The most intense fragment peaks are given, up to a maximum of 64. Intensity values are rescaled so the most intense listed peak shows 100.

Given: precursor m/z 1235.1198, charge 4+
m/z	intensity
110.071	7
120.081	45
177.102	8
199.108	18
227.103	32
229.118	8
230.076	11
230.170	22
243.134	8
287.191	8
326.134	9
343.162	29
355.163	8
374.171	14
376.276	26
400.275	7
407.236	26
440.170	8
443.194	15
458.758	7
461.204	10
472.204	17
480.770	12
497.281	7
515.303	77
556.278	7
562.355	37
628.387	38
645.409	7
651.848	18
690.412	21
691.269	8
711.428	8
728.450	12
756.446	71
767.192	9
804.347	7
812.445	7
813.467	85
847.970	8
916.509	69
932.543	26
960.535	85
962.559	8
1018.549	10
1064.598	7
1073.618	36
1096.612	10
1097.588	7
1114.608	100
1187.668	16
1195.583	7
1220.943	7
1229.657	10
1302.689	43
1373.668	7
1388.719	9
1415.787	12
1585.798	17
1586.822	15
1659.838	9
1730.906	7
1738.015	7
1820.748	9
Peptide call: (tmt)-GLDLQGFLNDLENAPEFSIFVLHAC(cam)AHNPTGTDPTPEQWK(tmt) (confidence 90%)
Mods: a TMT 6/10/11-plex tag on the N-terminus, carbamidomethylation on C25 and a TMT 6/10/11-plex tag on K40 | Molecular formula: C217[13C]8H336N54[15N]2O67S | Monoisotopic mass: 4936.4536 Da | Explained intensity: 80% | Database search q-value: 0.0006 | From protein: Aspartate aminotransferase, cytoplasmic (Got1, P05201) | Residues: 168-207 | Precursor neutral mass: 4936.450 Da | Residues whose order the peaks leave open: L11-N28, P29-D33, P34-T35
Annotated peaks: 376.276 y1, 562.355 y2, 690.412 y3, 916.509 y5, 458.758 y5 2+, 1114.608 y7, 1585.798 y12, 287.191 b1, 400.275 b2, 515.303 b3, 628.387 b4, 756.446 b5, 813.467 b6, 960.535 b7, 1073.618 b8, 1187.668 b9, 1302.689 b10, 1373.668 b36 3+, 1097.588 y7-NH3, 728.450 a5, 932.543 a7, 199.108 PT internal, 227.103 PE internal, 229.118 LD internal, 230.076 ND internal, 243.134 LE internal, 343.162 LND internal, 355.163 PEQ internal, 374.171 PEF internal, 440.170 HAC(cam)A internal, 461.204 PEFS internal, 472.204 NDLE internal, 497.281 FVLH internal, 110.071 Imm-H, 120.081 Imm-F, 230.170 cleaved tag, 1586.822 y12 M+1

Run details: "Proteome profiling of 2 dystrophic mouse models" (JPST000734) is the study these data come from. Organism: Mus musculus. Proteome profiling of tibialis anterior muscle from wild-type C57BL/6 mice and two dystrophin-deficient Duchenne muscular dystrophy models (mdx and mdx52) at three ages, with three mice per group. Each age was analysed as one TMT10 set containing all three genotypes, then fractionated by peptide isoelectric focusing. Recorded for this sample: strain: C57BL/6 background; material: tibialis anterior muscle; health: mixed: healthy and Duchenne muscular dystrophy models; time: 16 weeks of age; multiplexed genotypes: wild type, mdx, mdx52 (3 mice each). Enzymatic digestion was performed using trypsin. The instrument was Q Exactive, and the fragmentation method was HCD.